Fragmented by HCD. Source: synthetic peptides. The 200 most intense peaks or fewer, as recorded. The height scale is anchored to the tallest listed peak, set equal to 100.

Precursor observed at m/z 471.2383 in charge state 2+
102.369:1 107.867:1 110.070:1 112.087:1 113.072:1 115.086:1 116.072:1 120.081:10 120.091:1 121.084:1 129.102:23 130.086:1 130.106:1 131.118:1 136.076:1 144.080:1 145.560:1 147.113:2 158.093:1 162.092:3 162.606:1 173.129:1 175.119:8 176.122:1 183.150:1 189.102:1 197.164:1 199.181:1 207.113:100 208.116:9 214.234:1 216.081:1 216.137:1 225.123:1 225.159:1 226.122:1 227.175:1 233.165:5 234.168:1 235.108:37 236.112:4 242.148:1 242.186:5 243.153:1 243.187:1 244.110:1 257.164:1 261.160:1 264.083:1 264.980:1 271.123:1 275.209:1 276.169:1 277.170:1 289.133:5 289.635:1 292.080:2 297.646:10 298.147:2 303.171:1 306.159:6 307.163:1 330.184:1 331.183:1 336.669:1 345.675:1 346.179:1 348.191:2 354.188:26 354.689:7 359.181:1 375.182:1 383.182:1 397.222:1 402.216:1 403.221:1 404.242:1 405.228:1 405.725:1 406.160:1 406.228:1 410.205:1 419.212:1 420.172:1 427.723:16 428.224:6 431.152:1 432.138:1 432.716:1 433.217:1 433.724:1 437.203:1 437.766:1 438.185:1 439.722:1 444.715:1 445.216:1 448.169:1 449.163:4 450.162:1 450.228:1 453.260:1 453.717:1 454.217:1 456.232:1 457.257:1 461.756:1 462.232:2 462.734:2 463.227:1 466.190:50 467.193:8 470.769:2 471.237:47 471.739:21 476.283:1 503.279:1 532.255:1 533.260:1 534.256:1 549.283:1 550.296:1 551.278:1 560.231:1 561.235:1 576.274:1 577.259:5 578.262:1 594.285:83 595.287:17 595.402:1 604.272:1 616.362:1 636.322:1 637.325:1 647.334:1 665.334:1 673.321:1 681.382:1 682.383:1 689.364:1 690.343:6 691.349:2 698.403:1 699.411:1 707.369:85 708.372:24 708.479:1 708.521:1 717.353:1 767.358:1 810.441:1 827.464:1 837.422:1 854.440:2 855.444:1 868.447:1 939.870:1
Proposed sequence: SFLKC(cam)MR 99%
Mods: carbamidomethylation on C5; Formula: C40H68N12O10S2; Monoisotopic mass: 940.4623 Da; Share of listed intensity explained: 90%; Backbone bonds with an ion: 6 of 6; Residues the ladder does not order: none
Peak labels:
175.119,y1
306.159,y2
466.190,y3
594.285,y4
297.646,y4++
707.369,y5
354.188,y5++
854.440,y6
427.723,y6++
235.108,b2
348.191,b3
476.283,b4
636.322,b5
767.358,b6
158.093,y1-NH3
289.133,y2-NH3
449.163,y3-NH3
576.274,y4-H2O
577.259,y4-NH3
690.343,y5-NH3
345.675,y5-NH3++
419.212,y6-NH3++
330.184,b3-H2O
375.182,b6-H2O++
207.113,a2
462.232,parent-H2O++
471.237,parent++
233.165,int FL-CO
242.186,int LK
261.160,int FL
264.083,int C(cam)M-CO
292.080,int C(cam)M
402.216,int LKC(cam)
420.172,int KC(cam)M
533.260,int LKC(cam)M
549.283,int FLKC(cam)
112.087,immonium R-NH3
120.081,immonium F
121.084,immonium F isotope
176.122,y1 isotope
208.116,a2 isotope
234.168,int FL-CO isotope
236.112,b2 isotope
243.187,int LK isotope
298.147,y4++ isotope
307.163,y2 isotope
346.179,y5-NH3++ isotope
354.689,y5++ isotope
403.221,int LKC(cam) isotope
428.224,y6++ isotope
450.162,y3-NH3 isotope
462.734,parent-H2O++ isotope
467.193,y3 isotope
471.739,parent++ isotope
578.262,y4-NH3 isotope
595.287,y4 isotope
637.325,b5 isotope
691.349,y5-NH3 isotope
708.372,y5 isotope
855.444,y6 isotope